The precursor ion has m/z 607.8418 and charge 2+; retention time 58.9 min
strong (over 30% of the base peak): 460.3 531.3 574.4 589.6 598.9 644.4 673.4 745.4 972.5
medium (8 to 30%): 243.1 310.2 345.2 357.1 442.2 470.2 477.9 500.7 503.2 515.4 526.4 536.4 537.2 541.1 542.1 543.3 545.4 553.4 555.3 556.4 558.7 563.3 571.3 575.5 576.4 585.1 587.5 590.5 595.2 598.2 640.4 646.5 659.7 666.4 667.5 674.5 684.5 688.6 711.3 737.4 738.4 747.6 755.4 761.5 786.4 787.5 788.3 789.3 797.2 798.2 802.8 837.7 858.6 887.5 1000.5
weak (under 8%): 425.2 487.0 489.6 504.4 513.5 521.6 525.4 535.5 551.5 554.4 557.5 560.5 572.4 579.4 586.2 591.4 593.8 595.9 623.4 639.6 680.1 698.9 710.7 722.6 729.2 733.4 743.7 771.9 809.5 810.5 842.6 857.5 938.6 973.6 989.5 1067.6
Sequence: LENITLADLGR
Reliability: confident, 99%
Could also be: nothing close
Modifications: none; Elemental formula: C52H91N15O18; Monoisotopic mass: 1213.6667 Da; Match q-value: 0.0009; Stretches of unproven order: L9-R11
Peak labels: y3 345.2, y4 460.3, y5 531.3, y6 644.4, y7 745.4, y8 858.6, y9 972.5, y10(2+) 551.5, b2 243.1, b3 357.1, b4 470.2, b5 571.3, b6 684.5, b7 755.4, b6-18 666.4, b7-18 737.4, b7-17 738.4, a4 or y4-18 442.2, prec-18(2+) 598.9, b5 13C 572.4, b6-18 13C 667.5, y9 13C 973.6

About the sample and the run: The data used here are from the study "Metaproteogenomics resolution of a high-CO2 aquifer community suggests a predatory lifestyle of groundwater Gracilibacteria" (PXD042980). Sample conditions: organism: groundwater microbial community; material: filtered groundwater biomass; setting: high-CO2 cold-water geyser groundwater; extract: SDS protein extract, in-gel tryptic digest. The sample was digested using trypsin. Spectra were acquired by CID fragmentation; the instrument was LTQ Orbitrap Elite. The fragment scans are low resolution (about ±0.5 m/z).